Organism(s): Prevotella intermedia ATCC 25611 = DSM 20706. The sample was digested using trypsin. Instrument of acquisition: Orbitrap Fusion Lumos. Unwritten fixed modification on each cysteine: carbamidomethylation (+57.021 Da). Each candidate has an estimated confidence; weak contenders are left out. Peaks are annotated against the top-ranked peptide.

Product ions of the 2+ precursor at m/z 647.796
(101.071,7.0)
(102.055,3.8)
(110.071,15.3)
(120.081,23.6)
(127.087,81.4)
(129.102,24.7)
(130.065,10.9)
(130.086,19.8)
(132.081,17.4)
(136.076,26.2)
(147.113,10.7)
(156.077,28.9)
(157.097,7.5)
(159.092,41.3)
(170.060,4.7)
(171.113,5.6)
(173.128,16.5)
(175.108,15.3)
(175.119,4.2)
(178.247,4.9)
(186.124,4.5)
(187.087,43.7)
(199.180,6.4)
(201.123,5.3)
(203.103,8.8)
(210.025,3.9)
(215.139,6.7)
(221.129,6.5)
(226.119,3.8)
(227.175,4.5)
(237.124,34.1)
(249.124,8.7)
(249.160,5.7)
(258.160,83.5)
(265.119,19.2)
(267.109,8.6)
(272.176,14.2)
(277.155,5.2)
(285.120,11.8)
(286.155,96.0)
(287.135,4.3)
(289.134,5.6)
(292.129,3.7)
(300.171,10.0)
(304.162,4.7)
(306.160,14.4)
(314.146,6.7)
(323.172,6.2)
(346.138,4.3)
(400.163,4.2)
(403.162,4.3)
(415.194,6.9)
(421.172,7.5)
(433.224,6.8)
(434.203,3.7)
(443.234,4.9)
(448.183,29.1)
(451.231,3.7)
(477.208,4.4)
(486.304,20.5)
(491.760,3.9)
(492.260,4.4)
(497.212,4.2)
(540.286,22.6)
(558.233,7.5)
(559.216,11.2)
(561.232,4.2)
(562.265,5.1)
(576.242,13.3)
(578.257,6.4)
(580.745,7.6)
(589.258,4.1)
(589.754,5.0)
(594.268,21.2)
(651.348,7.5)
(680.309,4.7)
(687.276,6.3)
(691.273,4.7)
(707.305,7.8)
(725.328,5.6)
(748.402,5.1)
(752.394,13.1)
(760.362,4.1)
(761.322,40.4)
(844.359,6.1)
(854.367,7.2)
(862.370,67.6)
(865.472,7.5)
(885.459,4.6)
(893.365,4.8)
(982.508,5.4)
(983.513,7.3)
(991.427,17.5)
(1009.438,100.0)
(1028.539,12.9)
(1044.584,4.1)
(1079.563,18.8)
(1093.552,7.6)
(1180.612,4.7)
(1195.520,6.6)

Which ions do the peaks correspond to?
156.077 y1 +H | 285.120 y2 +E | 448.183 y3 +Y | 576.242 y4 +Q | 761.322 y6 +GQ | 862.370 y7 +T | 1009.438 y8 +F | 1195.520 y9 +W | 286.155 b2 +VW | 433.224 b3 +F | 267.109 y2-H2O | 558.233 y4-H2O | 559.216 y4-NH3 | 687.276 y5-NH3 | 844.359 y7-H2O | 991.427 y8-H2O | 589.258 y9-H2O++ | 589.754 y9-NH3++ | 258.160 a2 | 221.129 internal FT-CO | 249.124 internal FT | 287.135 internal TGQ | 292.129 internal QY | 314.146 internal GQQ | 403.162 internal QYE-H2O | 415.194 internal TGQQ | 421.172 internal QYE | 434.203 internal FTGQ | 477.208 internal GQQY | 101.071 imm Q | 102.055 imm E | 110.071 imm H | 120.081 imm F | 136.076 imm Y | 159.092 imm W

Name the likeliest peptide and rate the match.
  VWFTGQQYEH (prob. 99%)

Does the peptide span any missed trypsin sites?
No site was missed.

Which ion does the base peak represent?
The peak at m/z 1009.438 is the ion y8, which here means the last 8 residues (FTGQQYEH), charge 1+.

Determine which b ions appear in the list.
b2 and b3.

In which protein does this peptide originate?
Peptidylprolyl isomerase (CUC04_10135, A0A2G9ID54), residues 407 to 416; number of other genes with the same peptide: 7.